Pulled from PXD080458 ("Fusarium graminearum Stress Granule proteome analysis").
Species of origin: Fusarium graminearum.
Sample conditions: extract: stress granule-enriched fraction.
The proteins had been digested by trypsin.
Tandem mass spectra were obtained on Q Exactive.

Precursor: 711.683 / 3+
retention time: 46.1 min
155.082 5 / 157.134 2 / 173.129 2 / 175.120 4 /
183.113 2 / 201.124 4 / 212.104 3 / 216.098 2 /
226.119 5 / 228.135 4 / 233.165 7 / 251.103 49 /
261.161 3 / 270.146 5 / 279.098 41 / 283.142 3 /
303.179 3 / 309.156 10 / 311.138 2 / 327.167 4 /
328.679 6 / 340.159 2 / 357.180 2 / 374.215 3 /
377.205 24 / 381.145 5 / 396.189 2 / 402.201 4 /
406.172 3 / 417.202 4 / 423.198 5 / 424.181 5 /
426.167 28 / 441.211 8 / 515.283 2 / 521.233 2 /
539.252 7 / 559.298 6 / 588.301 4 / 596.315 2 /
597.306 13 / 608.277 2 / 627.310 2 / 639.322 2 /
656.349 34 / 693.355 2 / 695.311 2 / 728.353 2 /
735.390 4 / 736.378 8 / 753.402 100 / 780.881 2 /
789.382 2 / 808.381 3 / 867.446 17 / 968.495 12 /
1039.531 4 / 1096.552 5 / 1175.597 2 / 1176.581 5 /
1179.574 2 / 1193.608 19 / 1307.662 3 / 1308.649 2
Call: DYFISSLNPGATNPPGQAQR
Match confidence: 0.99
Theoretical neutral mass: 2132.0287 Da | Matched intensity: 89% | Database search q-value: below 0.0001 | From protein: 2-methoxy-6-polyprenyl-1,4-benzoquinol methylase, mitochondrial (COQ5, A0A4E9DJC1) | Protein's organism: Gibberella zeae | Neutral mass: 2132.027 Da | Order taken from the database: D1-Y2, S5-N8, G16-Q17
Peak assignments:
175.120  y1+
303.179  y2+
374.215  y3+
559.298  y5+
656.349  y6+
328.679  y6++
753.402  y7+
377.205  y7++
867.446  y8+
968.495  y9+
1039.531  y10+
1096.552  y11+
1193.608  y12+
597.306  y12++
279.098  b2+
426.167  b3+
539.252  b4+
639.322  y6-NH3+
736.378  y7-NH3+
1175.597  y12-H2O+
1176.581  y12-NH3+
588.301  y12-H2O++
789.382  y16-NH3++
608.277  b5-H2O+
695.311  b6-H2O+
251.103  a2+
155.082  int PG
173.129  int IS-CO
183.113  int IS-H2O
201.124  int IS
212.104  int NP
216.098  int TN
226.119  int PGA
228.135  int LN
233.165  int FI-CO
261.161  int FI
283.142  int PGQ
309.156  int NPP
311.138  int YF
327.167  int PGAT
402.201  int SSLN
441.211  int PGATN